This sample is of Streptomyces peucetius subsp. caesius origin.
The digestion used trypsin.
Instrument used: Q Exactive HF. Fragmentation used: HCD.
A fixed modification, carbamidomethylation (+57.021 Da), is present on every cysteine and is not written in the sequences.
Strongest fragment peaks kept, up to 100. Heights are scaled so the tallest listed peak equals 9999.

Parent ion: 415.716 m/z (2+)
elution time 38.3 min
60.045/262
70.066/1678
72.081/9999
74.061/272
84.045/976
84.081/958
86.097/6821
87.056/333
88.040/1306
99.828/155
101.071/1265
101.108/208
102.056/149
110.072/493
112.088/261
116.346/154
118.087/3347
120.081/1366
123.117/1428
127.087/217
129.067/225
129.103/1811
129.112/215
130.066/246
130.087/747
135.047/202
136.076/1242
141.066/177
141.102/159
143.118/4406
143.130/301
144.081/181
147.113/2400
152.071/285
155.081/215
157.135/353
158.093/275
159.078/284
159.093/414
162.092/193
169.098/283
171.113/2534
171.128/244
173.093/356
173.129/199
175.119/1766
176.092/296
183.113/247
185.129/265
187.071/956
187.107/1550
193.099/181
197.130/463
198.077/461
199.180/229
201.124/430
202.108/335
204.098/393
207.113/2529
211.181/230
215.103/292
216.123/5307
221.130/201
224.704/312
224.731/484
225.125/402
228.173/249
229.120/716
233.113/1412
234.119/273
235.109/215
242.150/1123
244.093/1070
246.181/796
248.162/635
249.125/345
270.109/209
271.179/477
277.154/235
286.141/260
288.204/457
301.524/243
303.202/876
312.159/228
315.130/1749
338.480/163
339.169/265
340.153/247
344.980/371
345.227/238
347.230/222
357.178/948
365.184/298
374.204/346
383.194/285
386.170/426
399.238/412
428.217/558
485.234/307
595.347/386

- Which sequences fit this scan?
  AVADQLDV
Posterior probability: 95%
Alternatives: nothing close

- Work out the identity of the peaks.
  72.081: immonium V; 84.045: immonium Q-NH3; 86.097: immonium L/I; 88.040: immonium D; 101.071: immonium Q; 118.087: y1; 143.118: a2; 171.113: b2; 215.103: y2-H2O; 233.113: y2; 242.150: b3; 286.141: int(VAD); 315.130: int(ADQ); 339.169: b4-H2O; 357.178: b4; 428.217: int(ADQL); 485.234: b5

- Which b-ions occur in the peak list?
  b2, b3, b4 and b5.

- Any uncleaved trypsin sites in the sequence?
  No site was missed.